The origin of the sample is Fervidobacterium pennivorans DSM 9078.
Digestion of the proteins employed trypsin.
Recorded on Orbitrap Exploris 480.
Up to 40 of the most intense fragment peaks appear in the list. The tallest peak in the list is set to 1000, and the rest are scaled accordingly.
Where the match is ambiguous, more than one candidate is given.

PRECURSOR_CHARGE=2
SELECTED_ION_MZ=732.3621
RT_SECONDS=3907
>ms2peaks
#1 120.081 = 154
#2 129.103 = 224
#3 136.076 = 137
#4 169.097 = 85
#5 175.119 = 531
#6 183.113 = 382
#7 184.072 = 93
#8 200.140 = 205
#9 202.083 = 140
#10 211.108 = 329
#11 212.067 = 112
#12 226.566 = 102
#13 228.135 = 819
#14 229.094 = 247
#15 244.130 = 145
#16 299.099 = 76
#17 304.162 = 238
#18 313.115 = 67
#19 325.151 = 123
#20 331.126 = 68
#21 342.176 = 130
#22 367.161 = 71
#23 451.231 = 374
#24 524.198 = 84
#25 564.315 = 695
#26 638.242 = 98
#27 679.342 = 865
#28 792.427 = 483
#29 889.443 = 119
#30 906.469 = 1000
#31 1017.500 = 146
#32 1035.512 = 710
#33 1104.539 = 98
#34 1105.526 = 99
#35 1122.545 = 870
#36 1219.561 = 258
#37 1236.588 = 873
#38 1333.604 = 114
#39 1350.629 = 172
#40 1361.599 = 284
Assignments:
F immonium 120.081
y1 175.119
internal-NS-H2O 184.072
a2 200.140
internal-NS 202.083
b2-NH3 211.108
b2 228.135
internal-NN 229.094
y2 304.162
internal-NSE-H2O 313.115
b3-NH3 325.151
internal-NSE 331.126
b3 342.176
y3 451.231
y4 564.315
y5 679.342
y6 792.427
y7-NH3 889.443
y7 906.469
y8-H2O 1017.500
y8 1035.512
y9-H2O 1104.539
y9-NH3 1105.526
y9 1122.545
y10-NH3 1219.561
y10 1236.588
y11-NH3 1333.604
y11 1350.629
Best candidate: LNNSENLDLFER
Chance of being right: 0.99
Could also be: none found
PTMs: none; Calculated mass: 1462.7052 Da; Share of listed intensity explained: 85%; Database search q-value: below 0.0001; Source protein: K+ transport system, NAD-binding component (Ferpe_1953, H9UEQ9); Protein's organism: Fervidobacterium pennivorans; Neutral mass: 1462.710 Da; Termini: one end was not made by the enzyme; Stretches of unproven order: none